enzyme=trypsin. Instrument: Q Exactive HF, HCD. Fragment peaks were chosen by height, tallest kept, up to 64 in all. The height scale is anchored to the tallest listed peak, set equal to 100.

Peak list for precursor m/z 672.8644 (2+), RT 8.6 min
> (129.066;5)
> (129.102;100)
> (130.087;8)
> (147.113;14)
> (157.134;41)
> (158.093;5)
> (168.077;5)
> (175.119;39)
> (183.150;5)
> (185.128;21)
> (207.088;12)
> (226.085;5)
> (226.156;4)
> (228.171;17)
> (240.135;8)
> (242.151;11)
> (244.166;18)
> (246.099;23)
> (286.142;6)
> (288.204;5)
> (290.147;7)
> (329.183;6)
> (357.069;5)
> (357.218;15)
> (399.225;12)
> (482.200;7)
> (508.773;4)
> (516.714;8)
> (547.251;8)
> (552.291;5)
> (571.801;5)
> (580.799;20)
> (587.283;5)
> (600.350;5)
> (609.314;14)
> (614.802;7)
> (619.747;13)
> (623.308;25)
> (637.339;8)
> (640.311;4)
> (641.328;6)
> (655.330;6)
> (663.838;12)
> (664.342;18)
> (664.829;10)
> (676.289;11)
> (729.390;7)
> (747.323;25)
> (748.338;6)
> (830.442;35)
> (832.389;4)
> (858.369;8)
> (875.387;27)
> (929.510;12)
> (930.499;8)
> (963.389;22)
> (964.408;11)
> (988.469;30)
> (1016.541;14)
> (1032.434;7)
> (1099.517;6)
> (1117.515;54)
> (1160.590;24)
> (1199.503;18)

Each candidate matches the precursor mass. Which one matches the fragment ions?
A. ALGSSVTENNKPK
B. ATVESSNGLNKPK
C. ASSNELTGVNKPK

A, namely ALGSSVTENNKPK.

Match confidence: 0.90
Peaks accounted for: y1-H2O 129.102, y1-NH3 130.087, y1 147.113, a2 157.134, b2 185.128, y2-H2O 226.156, b3 242.151, y2 244.166, b4 329.183, y9++ 508.773, y10++ 552.291, y11-H2O++ 571.801, y11++ 580.799, y5 600.350, y12++ 637.339, precursor-NH3++ 664.342, y6 729.390, y7 830.442, y8 929.510, y9 1016.541, y11 1160.590